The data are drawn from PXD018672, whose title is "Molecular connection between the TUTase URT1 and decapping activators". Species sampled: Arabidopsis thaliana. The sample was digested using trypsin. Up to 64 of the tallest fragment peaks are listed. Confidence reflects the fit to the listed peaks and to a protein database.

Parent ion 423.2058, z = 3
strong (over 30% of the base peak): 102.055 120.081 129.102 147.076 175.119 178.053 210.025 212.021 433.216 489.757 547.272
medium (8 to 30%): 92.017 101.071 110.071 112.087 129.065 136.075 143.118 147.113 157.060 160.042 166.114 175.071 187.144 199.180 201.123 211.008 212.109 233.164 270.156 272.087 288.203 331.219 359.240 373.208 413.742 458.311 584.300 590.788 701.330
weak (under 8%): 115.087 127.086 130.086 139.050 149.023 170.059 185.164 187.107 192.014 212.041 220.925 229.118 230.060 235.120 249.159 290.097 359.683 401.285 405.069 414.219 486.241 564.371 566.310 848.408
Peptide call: SSDLFNTGDRR
Estimated confidence: 0.99
Modifications: none
Molecular formula: C51H82N18O20
Monoisotopic mass: 1266.5953 Da
Precursor mass error: +0.2 ppm
Share of listed intensity explained: 36%
Backbone bonds with an ion: 7 of 10
Precursor neutral mass: 1266.596 Da
Order not shown by the fragments: N6-D9
Explained peaks:
y9++	547.272
y8++	489.757
imm. F	120.081
a2	147.076
y1	175.119
y7++	433.216
y2	331.219
b2	175.071
y10++	590.788
b3-H2O	272.087
b2-H2O	157.060
y2++	166.114
imm. R-NH3	112.087
y6-NH3	701.330
b3	290.097
y7-NH3	848.408
y6++	359.683
y4-NH3	486.241